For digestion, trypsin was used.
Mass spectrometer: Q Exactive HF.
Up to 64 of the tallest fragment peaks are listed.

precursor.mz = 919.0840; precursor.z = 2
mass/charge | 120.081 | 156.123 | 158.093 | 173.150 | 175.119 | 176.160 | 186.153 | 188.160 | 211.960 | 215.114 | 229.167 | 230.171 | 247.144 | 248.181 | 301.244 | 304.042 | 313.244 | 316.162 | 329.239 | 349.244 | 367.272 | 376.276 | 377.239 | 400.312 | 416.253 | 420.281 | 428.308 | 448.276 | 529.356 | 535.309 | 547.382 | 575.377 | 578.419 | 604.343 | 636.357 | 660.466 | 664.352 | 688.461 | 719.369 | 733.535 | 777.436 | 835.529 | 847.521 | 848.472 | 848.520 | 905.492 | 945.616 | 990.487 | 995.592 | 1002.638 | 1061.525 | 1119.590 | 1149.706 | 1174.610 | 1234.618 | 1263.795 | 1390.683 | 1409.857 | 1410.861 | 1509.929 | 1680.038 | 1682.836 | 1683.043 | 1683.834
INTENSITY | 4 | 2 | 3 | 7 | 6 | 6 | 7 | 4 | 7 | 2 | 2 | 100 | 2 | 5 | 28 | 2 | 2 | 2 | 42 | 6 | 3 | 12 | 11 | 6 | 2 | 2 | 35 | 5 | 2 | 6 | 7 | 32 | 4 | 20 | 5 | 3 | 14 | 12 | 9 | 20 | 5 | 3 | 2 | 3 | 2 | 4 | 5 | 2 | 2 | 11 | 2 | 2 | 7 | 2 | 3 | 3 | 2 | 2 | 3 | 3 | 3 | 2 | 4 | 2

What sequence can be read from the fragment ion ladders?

Precursor m/z = 919.0840, charge = 2+, neutral mass = 1836.153 Da.

y ladder from the C-terminus, baseline water + proton = 19.018:
y1 376.276: +357.258 = K(+229.16)
y2 733.535: +357.259 = K(+229.16)
y4 945.616: +212.081 = a gap that could be D + P
y5 1002.638: +57.022 = G
y6 1149.706: +147.068 = F
y8 1409.857: +260.151 = a gap that could be F + L/I
What remains between the final y ion and the whole peptide (MH+)? 427.30 = possibly V + V, after taking off the terminal +229.16

Starting from a proton (1.007), the b series reads from the N-terminus:
b1 329.239: +328.232 = V with the terminal +229.16
b2 428.308: +99.069 = V
b3 575.377: +147.069 = F
b4 688.461: +113.084 = L/I
b5 835.529: +147.068 = F

So far the sequence reads [+229.1629]-VVFLFG[212.081 Da]K[+229.1629]K[+229.1629], with masses in place of the unread parts. Mass does not tell L from I, so L stands for either.

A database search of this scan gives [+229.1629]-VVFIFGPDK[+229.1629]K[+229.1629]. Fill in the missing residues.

The gap of 212.081 is PD, calculated 212.080.
The whole peptide comes to 1836.148 Da, against 1836.153 measured.

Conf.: 0.99
Fragment matches: 120.081 is imm F | 230.171 is whole tag | 247.144 is int VF | 301.244 is a1+ | 329.239 is b1+ | 376.276 is y1+ | 400.312 is a2+ | 428.308 is b2+ | 547.382 is a3+ | 575.377 is b3+ | 660.466 is a4+ | 688.461 is b4+ | 733.535 is y2+ | 835.529 is b5+ | 945.616 is y4+ | 1002.638 is y5+ | 1149.706 is y6+ | 1409.857 is y8+ | 1410.861 is y8+ M+1